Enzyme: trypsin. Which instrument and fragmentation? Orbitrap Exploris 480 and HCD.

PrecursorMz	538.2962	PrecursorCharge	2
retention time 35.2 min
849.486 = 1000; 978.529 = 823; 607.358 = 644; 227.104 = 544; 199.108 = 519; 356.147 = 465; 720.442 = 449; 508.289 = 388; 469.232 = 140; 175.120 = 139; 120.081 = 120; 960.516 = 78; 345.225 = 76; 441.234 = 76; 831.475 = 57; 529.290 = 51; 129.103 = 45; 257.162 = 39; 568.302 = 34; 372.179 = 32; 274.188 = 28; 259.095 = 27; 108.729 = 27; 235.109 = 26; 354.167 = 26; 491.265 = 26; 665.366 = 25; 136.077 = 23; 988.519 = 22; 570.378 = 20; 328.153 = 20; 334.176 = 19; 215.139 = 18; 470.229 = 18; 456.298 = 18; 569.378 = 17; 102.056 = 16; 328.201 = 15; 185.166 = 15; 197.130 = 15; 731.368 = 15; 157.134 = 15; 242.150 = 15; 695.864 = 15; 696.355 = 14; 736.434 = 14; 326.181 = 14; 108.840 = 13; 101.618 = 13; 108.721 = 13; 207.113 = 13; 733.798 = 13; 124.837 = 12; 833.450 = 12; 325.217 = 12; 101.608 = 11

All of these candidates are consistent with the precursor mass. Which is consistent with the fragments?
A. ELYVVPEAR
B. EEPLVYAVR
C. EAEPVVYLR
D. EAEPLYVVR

Answer: B, EEPLVYAVR.

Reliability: 99%
Labelled peaks:
a(1): 102.056
Y immonium: 136.077
y(1): 175.120
internal EP-CO: 199.108
internal YA-CO: 207.113
internal EP: 227.104
internal YA: 235.109
y(2)-NH3: 257.162
b(2): 259.095
y(2): 274.188
a(3): 328.153
y(3)-NH3: 328.201
internal VYA: 334.176
y(3): 345.225
b(3): 356.147
a(4): 441.234
b(4): 469.232
y(4)-NH3: 491.265
y(4): 508.289
prec-H2O^2: 529.290
b(5): 568.302
y(5): 607.358
y(6): 720.442
b(6): 731.368